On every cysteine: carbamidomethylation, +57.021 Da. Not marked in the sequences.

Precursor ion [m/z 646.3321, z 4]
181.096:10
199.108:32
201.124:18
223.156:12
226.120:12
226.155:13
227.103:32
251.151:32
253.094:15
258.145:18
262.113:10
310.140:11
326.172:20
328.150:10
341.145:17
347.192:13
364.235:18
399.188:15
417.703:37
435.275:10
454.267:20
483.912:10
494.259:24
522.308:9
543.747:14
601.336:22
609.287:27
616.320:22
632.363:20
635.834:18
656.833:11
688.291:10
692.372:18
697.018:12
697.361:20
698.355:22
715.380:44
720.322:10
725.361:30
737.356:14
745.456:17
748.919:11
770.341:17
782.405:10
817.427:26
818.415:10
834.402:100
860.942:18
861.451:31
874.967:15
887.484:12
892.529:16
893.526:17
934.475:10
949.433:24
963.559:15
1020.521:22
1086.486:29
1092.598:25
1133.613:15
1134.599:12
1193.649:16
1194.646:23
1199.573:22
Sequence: KPEVFNFSAIHLIHDPQDFAEK 99%
Molecular formula: C120H176N30O34 | Calculated monoisotopic mass: 2581.2965 Da | Mass error: +1.1 ppm | Explained intensity: 75% | Cleavages seen: 17 of 21 | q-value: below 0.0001 | Precursor neutral mass: 2581.299 Da | Order not fixed by the main ion series: K1-P2, E3-V4, A20-K22
Assigned peaks:
834.402  y7
715.380  b6
417.703  y7²⁺
199.108  int. PE-CO
251.151  int. IH
227.103  int. PE
861.451  y15²⁺ isotope
725.361  y12²⁺
1086.486  y9
609.287  y5
817.427  y14²⁺
949.433  y8
494.259  y4
1020.521  b9
601.336  b5
1199.573  y10
698.355  b6-NH3
326.172  int. PEV
454.267  b4
697.361  b6-H2O
635.834  b11²⁺
258.145  y2-H2O
692.372  b12²⁺
860.942  y15²⁺
364.235  int. IHL
341.145  int. DPQ
874.967  b15²⁺
1133.613  b10
253.094  int. HD
737.356  y6
543.747  y9²⁺
226.155  b2
347.192  y3
226.120  int. PQ
697.018  b18³⁺
223.156  int. IH-CO
748.919  b13²⁺
656.833  y11²⁺
934.475  y16²⁺
720.322  y6-NH3
483.912  y12³⁺
688.291  int. PQDFAE
435.275  int. AIHL

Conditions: The biological material was derived from Homo sapiens. Conditions of this sample: time: 7 h; method: label-free. The protein sample was treated with trypsin for digestion. Note that fragmentation was by HCD.